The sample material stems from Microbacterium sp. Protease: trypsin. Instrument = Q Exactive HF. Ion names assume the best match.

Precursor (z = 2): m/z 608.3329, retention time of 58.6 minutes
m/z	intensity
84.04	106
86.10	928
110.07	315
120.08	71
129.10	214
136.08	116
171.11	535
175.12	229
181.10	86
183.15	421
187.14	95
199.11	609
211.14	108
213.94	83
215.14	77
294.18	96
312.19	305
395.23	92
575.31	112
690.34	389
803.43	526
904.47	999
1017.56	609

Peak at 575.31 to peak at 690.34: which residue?
A difference of 115.03 is observed; it matches aspartate (D), residue mass 115.03.

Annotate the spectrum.
- y1, 175.12
- y5, 575.31
- y6, 690.34
- y7, 803.43
- y8, 904.47
- y9, 1017.56
- b2, 199.11
- b3, 312.19
- b2-18, 181.10
- b3-18, 294.18
- b4-18, 395.23
- a2, 171.11
- internal PL-28, 183.15
- internal LT-28, 187.14
- internal PL, 211.14
- internal LT, 215.14
- Imm-E-18, 84.04
- Imm-L/I, 86.10

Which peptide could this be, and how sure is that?
1. TPLTIDELASR | 85%
2. something unlisted | 15%

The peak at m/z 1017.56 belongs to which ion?
The ion observed at m/z 1017.56 is y9. It represents the last 9 residues (LTIDELASR), charge 1+.

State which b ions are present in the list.
b2 and b3.

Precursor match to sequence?
theoretical_mz=608.3326; error=+0.5 ppm.